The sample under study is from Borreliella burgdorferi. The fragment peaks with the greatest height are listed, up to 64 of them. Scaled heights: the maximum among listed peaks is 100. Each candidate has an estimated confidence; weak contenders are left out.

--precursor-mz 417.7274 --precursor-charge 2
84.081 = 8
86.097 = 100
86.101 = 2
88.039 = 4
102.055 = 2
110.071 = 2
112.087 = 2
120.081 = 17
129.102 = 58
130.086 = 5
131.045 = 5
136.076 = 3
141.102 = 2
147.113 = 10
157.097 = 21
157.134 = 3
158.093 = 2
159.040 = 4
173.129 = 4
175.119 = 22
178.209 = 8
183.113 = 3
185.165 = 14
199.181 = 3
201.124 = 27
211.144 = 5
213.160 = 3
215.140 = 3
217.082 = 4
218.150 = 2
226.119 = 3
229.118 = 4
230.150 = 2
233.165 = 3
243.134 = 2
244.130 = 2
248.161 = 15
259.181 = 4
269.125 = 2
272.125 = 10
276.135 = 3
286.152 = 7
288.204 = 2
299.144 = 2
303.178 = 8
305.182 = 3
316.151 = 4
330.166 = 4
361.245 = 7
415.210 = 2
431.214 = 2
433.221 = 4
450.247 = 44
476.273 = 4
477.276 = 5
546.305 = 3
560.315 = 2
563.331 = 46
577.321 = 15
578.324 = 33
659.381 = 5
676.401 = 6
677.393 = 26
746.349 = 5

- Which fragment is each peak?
  - 175.119: y1+ +R
- 303.178: y3+ +GA
- 450.247: y4+ +F
- 563.331: y5+ +L
- 272.125: b3+ +[Acetyl]-AAS
- 158.093: y1-NH3+
- 286.152: y3-NH3+
- 433.221: y4-NH3+
- 546.305: y5-NH3+
- 157.097: a2+
- 244.130: a3+
- 173.129: SL-CO internal
- 183.113: SL-H2O internal
- 201.124: SL internal
- 276.135: FGA internal
- 86.097: imm. L/I
- 112.087: imm. R-NH3
- 120.081: imm. F

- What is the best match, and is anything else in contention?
  [Acetyl]-AASLFGAR
Probability: 99%

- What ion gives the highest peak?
  At m/z 86.097: imm. L/I, corresponding to the immonium ion of leucine or isoleucine.

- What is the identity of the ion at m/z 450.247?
  Ion: y4+. m/z: 450.247. Corresponds to the last 4 residues (FGAR), charge 1+.

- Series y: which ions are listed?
  y1, y3, y4 and y5.

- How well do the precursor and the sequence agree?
  We calculate m/z 417.7271, so the error is +0.8 ppm.